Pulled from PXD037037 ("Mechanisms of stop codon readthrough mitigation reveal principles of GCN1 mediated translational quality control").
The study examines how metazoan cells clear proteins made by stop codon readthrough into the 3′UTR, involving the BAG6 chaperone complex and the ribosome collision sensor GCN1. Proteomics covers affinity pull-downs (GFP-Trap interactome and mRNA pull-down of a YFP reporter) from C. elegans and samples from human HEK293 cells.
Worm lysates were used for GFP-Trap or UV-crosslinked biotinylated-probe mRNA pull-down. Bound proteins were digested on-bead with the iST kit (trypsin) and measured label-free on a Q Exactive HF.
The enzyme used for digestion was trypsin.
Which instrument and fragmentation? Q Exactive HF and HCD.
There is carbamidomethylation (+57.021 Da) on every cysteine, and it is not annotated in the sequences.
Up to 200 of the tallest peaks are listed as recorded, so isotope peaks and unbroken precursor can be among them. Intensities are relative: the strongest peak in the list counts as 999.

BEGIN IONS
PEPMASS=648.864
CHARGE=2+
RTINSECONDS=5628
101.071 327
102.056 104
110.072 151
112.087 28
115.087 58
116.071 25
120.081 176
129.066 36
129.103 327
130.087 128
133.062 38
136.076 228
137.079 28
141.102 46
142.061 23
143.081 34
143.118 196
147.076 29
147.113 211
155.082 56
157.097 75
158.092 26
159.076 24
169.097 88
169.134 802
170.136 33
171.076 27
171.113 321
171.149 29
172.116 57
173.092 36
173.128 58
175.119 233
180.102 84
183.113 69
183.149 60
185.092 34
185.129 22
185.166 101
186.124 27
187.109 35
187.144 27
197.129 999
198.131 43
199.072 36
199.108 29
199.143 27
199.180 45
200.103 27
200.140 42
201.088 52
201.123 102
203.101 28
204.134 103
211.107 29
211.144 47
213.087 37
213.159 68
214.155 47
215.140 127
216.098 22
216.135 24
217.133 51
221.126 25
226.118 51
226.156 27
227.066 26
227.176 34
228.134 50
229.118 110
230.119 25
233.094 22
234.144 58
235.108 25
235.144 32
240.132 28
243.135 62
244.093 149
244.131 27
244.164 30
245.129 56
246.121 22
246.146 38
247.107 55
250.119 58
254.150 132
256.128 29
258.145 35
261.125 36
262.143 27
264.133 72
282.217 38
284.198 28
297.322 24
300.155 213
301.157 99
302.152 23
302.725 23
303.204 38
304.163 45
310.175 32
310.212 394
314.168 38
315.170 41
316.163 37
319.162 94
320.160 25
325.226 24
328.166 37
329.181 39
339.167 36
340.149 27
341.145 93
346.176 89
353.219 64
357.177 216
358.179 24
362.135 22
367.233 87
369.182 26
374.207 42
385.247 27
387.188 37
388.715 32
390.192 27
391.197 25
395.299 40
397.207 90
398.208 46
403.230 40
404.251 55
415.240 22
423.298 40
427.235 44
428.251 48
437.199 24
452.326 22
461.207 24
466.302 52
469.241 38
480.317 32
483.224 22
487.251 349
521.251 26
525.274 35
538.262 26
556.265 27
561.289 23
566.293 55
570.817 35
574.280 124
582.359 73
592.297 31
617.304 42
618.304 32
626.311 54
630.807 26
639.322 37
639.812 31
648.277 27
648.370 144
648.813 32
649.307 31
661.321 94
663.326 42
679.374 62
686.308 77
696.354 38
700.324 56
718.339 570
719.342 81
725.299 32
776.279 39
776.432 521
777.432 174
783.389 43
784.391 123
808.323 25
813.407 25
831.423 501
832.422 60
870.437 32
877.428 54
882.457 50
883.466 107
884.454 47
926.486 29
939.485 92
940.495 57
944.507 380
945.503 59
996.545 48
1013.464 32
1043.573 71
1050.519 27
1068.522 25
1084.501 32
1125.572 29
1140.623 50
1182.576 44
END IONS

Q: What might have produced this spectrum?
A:
1. GVPVILGSSPAGDK 0.99

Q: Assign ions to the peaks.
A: 718.34 -> y8, 831.42 -> y9, 310.21 -> internal-PVI, 944.51 -> y10, 487.25 -> y5, 129.10 -> a2, 147.11 -> y1, 244.09 -> internal-AGD, 254.15 -> b3, 130.09 -> y1-NH3, 574.28 -> y6, 661.32 -> y7, 319.16 -> y3, 341.15 -> internal-PAGD, 719.34 -> y8 iso1, 157.10 -> b2, 1043.57 -> y11, 353.22 -> b4, 832.42 -> y9 iso1, 945.50 -> y10 iso1, 700.32 -> y8-H2O, 466.30 -> b5, 226.12 -> internal-PAG, 1140.62 -> y12, 423.30 -> internal-PVIL, 469.24 -> y5-H2O, 258.15 -> internal-LGS, 570.82 -> y12++, 480.32 -> internal-PVILG, 926.49 -> y10-H2O, 256.13 -> internal-SPA, 284.20 -> internal-ILG, 244.13 -> y2-H2O, 226.16 -> a3, 262.14 -> y2, 813.41 -> y9-H2O, 325.23 -> a4

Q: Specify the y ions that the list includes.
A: y1, y2, y3, y5, y6, y7, y8, y9, y10, y11 and y12.